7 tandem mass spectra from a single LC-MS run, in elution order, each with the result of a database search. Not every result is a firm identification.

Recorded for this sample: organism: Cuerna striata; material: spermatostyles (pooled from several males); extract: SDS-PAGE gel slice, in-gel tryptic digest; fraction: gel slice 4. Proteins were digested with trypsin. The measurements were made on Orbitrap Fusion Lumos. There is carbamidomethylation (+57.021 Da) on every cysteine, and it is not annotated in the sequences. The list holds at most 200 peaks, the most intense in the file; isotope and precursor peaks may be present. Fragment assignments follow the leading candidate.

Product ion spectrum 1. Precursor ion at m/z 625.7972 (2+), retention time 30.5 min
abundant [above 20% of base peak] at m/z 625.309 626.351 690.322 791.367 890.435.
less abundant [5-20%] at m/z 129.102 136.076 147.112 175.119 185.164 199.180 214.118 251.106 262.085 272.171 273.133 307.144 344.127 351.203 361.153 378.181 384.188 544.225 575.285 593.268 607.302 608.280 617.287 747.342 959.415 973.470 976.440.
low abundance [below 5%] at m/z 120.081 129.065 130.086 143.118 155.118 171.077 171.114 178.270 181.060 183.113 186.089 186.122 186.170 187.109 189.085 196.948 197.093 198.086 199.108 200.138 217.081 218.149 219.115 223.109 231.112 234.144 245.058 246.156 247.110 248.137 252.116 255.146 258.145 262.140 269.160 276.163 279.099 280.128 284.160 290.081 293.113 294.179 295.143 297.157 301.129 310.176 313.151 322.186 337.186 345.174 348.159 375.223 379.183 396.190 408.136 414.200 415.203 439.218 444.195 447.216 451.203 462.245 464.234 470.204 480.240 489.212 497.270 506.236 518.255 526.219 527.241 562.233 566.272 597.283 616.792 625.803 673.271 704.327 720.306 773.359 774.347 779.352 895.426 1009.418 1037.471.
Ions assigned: 147.112 = y1, 307.144 = y2, 378.181 = y3, 506.236 = y4, 593.268 = y5, 690.322 = y6, 791.367 = y7, 396.190 = y7^2, 890.435 = y8, 1037.471 = y9, 214.118 = b2, 361.153 = b3, 129.102 = y1-18, 130.086 = y1-17, 489.212 = y4-17, 773.359 = y7-18, 774.347 = y7-17, 973.470 = y9-64, 197.093 = b2-17, 297.157 = b3-64, 344.127 = b3-17, 497.270 = b5-64, 186.122 = a2, 616.792 = p-18^2, 617.287 = p-17^2, 171.114 = int(TP-28), 199.108 = int(TP), 219.115 = int(M[Oxidation]V-28), 247.110 = int(M[Oxidation]V), 262.085 = int(NM[Oxidation]), 313.151 = int(PSQ), 348.159 = int(M[Oxidation]VT), 384.188 = int(PSQA), 414.200 = int(TPSQ), 379.183 = y3 13C
Possible identities:
- VNM[Oxidation]VTPSQACK | 0.75
- another sequence or form | 0.25
Precursor neutral mass: 1249.580 Da

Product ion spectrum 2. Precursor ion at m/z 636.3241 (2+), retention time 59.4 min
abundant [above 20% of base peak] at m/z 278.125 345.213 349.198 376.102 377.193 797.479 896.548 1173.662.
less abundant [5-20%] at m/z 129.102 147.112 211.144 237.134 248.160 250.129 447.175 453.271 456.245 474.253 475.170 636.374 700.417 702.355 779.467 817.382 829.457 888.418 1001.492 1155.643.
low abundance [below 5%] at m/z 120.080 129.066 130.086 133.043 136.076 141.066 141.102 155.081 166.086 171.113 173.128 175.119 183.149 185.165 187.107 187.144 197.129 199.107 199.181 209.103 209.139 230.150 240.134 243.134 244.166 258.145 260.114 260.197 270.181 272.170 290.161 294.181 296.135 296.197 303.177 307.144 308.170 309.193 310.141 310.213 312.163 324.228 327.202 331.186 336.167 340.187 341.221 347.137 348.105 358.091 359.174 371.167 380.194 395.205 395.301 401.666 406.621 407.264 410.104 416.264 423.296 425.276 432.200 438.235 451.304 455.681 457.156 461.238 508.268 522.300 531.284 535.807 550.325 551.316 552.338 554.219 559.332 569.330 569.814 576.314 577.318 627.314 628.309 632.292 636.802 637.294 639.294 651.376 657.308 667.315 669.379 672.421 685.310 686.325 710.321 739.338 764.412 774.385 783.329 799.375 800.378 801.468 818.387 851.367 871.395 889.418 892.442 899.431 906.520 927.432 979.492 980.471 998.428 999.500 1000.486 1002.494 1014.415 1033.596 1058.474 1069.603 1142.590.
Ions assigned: 147.112 = y1, 248.160 = y2, 345.213 = y3, 474.253 = y4, 700.417 = y6, 797.479 = y7, 896.548 = y8, 1033.596 = y9, 376.102 = b3, 475.170 = b4, 685.310 = b6, 927.432 = b8, 129.102 = y1-18, 130.086 = y1-17, 230.150 = y2-18, 327.202 = y3-18, 456.245 = y4-18, 569.330 = y5-18, 779.467 = y7-18, 141.066 = b2-98, 278.125 = b3-98, 358.091 = b3-18, 377.193 = b4-98, 457.156 = b4-18, 554.219 = b5-18, 829.457 = b8-98, 348.105 = a3, 447.175 = a4, 657.308 = a6, 627.314 = p-18^2, 171.113 = int(PT-28), 183.149 = int(PI-28), 197.129 = int(VP), 199.107 = int(PT), 209.103 = int(AH), 209.139 = int(HV-28), 211.144 = int(PI), 237.134 = int(HV), 243.134 = int(IE), 308.170 = int(AHV), 310.213 = int(VPI), 324.228 = int(PII), 340.187 = int(IEP), 423.296 = int(VPII), 453.271 = int(PIIE), 550.325 = int(PIIEP)
Possible identities:
- S[Phospho]AHVPIIEPTK | 0.98
Monoisotopic mass: 1270.6323 Da | Mass error: +1.1 ppm | Intensity explained: 66% | Precursor neutral mass: 1270.634 Da

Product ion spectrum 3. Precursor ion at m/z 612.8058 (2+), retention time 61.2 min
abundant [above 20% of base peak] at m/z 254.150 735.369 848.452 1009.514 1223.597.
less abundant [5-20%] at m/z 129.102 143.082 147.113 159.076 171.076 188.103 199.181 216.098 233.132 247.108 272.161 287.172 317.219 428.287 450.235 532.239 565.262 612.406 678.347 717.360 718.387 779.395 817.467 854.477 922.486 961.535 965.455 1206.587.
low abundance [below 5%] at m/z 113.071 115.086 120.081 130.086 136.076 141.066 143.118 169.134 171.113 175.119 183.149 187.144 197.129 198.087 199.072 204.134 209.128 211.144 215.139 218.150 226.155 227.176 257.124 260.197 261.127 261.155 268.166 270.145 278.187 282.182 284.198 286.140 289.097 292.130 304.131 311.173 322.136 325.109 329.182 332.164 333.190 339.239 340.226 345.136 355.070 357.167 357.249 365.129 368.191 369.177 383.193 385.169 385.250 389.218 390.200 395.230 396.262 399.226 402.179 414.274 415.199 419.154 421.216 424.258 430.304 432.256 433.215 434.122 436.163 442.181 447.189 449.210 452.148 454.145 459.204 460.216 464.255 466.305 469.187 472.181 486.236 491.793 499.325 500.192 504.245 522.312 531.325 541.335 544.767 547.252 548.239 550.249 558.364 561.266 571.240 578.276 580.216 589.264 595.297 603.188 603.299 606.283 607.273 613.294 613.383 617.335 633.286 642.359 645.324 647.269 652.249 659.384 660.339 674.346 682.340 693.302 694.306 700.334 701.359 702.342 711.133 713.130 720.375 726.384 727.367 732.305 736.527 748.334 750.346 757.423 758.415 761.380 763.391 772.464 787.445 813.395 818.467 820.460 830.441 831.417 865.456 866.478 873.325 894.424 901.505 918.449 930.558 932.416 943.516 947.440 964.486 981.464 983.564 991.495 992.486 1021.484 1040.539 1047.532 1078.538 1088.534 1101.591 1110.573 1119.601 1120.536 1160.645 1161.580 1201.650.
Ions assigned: 147.113 = y1, 260.197 = y2, 317.219 = y3, 430.304 = y4, 558.364 = y5, 718.387 = y6, 865.456 = y7, 922.486 = y8, 1009.514 = y9, 1110.573 = y10, 216.098 = b2, 129.102 = y1-18, 130.086 = y1-17, 541.335 = y5-17, 701.359 = y6-17, 991.495 = y9-18, 992.486 = y9-17, 198.087 = b2-18, 199.072 = b2-17, 188.103 = a2, 120.081 = immonium F
Possible identities:
- NTSGFCQIGLK | 0.99
Monoisotopic mass: 1223.5969 Da | Mass error: +0.2 ppm | Intensity explained: 15% | Precursor neutral mass: 1223.597 Da

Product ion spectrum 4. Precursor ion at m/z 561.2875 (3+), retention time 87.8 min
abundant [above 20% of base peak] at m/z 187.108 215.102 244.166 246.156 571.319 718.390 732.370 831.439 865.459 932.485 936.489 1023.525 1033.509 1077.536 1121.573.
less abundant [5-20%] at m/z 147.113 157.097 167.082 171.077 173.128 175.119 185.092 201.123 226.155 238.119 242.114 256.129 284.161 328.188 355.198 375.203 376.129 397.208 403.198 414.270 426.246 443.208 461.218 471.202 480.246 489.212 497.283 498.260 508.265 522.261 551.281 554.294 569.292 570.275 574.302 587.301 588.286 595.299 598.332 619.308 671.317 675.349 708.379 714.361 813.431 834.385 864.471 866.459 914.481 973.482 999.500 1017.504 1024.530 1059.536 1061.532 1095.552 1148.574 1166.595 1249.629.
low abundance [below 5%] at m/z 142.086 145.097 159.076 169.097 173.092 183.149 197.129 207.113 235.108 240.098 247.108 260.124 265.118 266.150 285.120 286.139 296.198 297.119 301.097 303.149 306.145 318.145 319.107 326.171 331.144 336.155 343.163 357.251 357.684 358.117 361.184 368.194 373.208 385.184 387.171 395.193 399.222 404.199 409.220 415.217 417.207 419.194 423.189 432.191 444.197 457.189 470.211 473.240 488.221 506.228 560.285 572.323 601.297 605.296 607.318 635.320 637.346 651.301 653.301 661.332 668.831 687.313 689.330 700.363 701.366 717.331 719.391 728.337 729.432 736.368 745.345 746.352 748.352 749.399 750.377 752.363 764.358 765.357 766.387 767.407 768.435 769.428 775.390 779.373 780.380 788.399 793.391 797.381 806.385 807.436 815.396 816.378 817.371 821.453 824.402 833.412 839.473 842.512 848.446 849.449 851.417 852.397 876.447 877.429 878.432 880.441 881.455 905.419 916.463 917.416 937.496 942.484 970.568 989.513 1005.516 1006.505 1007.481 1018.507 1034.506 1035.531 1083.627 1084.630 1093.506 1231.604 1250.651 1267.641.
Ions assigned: 147.113 = y1, 244.166 = y2, 357.251 = y3, 414.270 = y4, 574.302 = y5, 675.349 = y6, 732.370 = y7, 831.439 = y8, 932.485 = y9, 1095.552 = y10, 1166.595 = y11, 1267.641 = y12, 215.102 = b2, 328.188 = b3, 415.217 = b4, 587.301 = b6, 851.417 = b8, 226.155 = y2-18, 714.361 = y7-18, 357.684 = y7-18^2, 813.431 = y8-18, 914.481 = y9-18, 1077.536 = y10-18, 1148.574 = y11-18, 1249.629 = y12-18, 668.831 = y13-18^2, 397.208 = b4-18, 498.260 = b5-18, 569.292 = b6-18, 187.108 = a2, 242.114 = int(STA-18), 260.124 = int(STA), 301.097 = int(GTC-18), 318.145 = int(TAY-18), 319.107 = int(GTC), 331.144 = int(CGI), 336.155 = int(TAY), 373.208 = int(LSTA), 376.129 = int(GTCG), 423.189 = int(STAY), 432.191 = int(TCGI)
Possible identities:
- DVLSTAYTVGTCGIPK | 0.75
- another sequence or form | 0.25
Precursor neutral mass: 1680.841 Da

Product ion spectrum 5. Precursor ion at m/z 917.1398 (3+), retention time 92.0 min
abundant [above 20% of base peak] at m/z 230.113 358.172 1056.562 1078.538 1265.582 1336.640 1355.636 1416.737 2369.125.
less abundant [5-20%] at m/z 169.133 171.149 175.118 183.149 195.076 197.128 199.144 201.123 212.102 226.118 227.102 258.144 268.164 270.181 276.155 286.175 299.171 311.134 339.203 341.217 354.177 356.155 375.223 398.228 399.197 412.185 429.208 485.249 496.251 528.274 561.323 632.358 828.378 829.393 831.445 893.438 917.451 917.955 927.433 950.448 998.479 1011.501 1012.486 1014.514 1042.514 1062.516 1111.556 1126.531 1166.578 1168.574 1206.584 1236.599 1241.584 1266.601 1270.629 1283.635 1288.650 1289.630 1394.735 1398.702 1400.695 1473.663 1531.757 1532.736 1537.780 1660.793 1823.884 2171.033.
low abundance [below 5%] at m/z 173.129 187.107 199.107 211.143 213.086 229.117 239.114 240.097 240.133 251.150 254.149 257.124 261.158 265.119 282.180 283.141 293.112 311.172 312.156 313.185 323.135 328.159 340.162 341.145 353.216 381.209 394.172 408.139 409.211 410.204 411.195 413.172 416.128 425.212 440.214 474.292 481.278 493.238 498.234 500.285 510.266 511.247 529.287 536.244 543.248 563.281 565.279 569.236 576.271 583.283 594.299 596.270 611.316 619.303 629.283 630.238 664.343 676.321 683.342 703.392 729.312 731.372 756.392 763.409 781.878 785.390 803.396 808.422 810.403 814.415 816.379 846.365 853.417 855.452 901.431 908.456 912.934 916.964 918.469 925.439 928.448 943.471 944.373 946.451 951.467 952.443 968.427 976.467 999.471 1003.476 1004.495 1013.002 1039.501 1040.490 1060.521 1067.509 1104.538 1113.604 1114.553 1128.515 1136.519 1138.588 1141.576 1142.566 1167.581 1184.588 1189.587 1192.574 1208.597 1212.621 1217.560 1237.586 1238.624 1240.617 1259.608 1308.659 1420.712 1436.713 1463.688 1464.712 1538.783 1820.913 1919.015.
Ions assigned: 276.155 = y2, 375.223 = y3, 474.292 = y4, 561.323 = y5, 632.358 = y6, 703.392 = y7, 831.445 = y8, 1056.562 = y10, 1394.735 = y13, 1531.757 = y14, 1660.793 = y15, 1823.884 = y16, 1012.486 = y18^2, 1111.556 = y20^2, 230.113 = b2, 358.172 = b3, 429.208 = b4, 528.274 = b5, 1355.636 = b12, 258.144 = y2-18, 814.415 = y8-17, 1003.476 = y18-18^2, 212.102 = b2-18, 213.086 = b2-17, 340.162 = b3-18, 341.145 = b3-17, 411.195 = b4-18, 412.185 = b4-17, 510.266 = b5-18, 511.247 = b5-17, 2171.033 = b20-18, 268.164 = int(VVS-18), 270.181 = int(AVV), 286.175 = int(VVS), 299.171 = int(QAV), 328.159 = int(QQA), 339.203 = int(PIQ), 354.177 = int(QPQ), 399.197 = int(QQAA), 425.212 = int(PQQA), 496.251 = int(PQQAA), 583.283 = int(PQQAAS)
Possible identities:
- TQQAVVVSLYEDPIQPQQAASVVEK with a sodium ion in place of a proton (+21.982 Da); the site is not settled | 0.90
Precursor neutral mass: 2748.398 Da

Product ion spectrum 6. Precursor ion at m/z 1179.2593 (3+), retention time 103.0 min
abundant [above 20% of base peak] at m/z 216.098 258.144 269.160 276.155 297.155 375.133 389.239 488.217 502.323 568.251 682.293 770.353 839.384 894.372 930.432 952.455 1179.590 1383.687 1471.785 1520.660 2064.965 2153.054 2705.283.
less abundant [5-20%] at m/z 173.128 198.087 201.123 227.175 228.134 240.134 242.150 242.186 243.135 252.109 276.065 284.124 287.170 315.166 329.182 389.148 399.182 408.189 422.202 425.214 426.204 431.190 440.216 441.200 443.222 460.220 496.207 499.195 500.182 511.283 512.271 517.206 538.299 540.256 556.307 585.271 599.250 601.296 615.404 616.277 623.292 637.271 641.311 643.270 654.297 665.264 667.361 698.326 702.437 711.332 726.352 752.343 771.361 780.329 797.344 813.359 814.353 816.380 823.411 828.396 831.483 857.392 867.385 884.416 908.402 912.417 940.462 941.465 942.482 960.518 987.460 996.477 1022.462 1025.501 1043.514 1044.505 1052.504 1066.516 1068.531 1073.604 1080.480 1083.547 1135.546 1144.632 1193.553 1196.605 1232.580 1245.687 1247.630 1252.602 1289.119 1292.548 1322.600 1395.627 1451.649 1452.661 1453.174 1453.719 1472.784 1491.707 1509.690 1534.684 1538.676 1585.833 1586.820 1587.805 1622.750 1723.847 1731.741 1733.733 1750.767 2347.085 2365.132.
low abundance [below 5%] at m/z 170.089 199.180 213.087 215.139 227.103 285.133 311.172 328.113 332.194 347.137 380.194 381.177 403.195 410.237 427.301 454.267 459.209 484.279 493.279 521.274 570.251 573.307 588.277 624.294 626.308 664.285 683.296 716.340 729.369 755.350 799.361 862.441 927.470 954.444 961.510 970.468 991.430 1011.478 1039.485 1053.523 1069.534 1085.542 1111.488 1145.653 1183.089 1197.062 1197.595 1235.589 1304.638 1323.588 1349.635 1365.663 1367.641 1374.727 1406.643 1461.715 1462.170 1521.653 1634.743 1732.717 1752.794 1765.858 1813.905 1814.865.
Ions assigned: no ion series assigned
Possible identities: none found
Precursor neutral mass: 3534.756 Da

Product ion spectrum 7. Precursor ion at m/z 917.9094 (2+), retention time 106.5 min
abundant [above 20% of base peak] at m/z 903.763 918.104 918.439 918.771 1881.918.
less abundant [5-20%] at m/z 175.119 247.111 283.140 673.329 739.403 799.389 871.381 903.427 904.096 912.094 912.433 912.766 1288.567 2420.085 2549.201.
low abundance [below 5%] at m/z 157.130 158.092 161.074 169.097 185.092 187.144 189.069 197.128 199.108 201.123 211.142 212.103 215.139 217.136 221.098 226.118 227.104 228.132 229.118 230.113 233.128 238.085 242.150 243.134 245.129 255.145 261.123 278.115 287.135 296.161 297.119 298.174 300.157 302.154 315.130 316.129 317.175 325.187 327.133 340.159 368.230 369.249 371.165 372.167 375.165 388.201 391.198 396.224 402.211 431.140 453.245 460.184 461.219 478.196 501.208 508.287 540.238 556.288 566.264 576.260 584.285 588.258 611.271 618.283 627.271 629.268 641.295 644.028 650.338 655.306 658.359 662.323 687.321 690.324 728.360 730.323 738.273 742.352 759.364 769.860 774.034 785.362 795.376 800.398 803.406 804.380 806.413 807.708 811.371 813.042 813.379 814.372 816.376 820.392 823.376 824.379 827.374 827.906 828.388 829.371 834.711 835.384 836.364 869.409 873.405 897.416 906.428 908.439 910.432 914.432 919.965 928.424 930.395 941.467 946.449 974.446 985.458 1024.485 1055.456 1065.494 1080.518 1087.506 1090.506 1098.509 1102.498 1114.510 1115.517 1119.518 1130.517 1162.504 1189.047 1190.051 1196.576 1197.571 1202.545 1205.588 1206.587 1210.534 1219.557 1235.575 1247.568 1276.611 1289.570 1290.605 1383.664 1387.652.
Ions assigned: 221.098 = y2, 278.115 = y3, 391.198 = y4, 673.329 = y8, 820.392 = y9, 1080.518 = y11, 315.130 = b3, 478.196 = b4, 1162.504 = b9, 297.119 = b3-18, 460.184 = b4-18, 738.273 = b6-17, 287.135 = a3
Possible identities:
- EGQYYNPYFPGGAIGMA | 0.35
- another sequence or form | 0.65
Precursor neutral mass: 1833.804 Da